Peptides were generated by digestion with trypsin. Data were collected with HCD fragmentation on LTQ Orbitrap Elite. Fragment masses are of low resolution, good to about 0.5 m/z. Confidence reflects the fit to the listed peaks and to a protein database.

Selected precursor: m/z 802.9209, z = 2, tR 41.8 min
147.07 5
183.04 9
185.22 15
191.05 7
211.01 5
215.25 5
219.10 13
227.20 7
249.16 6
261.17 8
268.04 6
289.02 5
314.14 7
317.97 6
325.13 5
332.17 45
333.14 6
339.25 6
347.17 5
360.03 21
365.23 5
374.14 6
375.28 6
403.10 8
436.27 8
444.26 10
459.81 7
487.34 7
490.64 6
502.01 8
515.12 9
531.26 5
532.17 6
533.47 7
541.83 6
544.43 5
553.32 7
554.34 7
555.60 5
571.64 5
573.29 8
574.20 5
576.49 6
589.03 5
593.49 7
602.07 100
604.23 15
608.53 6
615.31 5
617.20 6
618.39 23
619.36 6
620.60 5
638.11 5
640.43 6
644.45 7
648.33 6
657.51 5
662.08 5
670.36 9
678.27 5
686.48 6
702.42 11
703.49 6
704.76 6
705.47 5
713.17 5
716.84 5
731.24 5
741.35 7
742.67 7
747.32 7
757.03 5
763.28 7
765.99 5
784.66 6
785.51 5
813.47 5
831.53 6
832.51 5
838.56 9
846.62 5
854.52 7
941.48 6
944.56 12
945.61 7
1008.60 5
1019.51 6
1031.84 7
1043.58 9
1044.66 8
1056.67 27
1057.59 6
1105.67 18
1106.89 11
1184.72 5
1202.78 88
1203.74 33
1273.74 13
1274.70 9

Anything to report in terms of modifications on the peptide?
Yes, the following: oxidation on M3.

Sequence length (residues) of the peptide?
Residues: 16.

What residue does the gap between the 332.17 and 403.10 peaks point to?
For a gap of 70.93, the match is alanine (A), with residue mass 71.04.

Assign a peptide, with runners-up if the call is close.
ALM(ox)APPGLAYAALSDK
Probability correct: 99%

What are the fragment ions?
y1 147.07
b2 185.22
b3-H2O 314.14
b3 332.17
b4 403.10
y4-H2O 444.26
y5 533.47
y12^2+ 602.07
y6 604.23
y8 or b9 838.56
y10 1008.60
y11 1105.67
y12-H2O 1184.72
y12 1202.78
y12 iso1 1203.74
y13 1273.74
y13 iso1 1274.70

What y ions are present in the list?
y1, y5, y6, y10, y11, y12 and y13.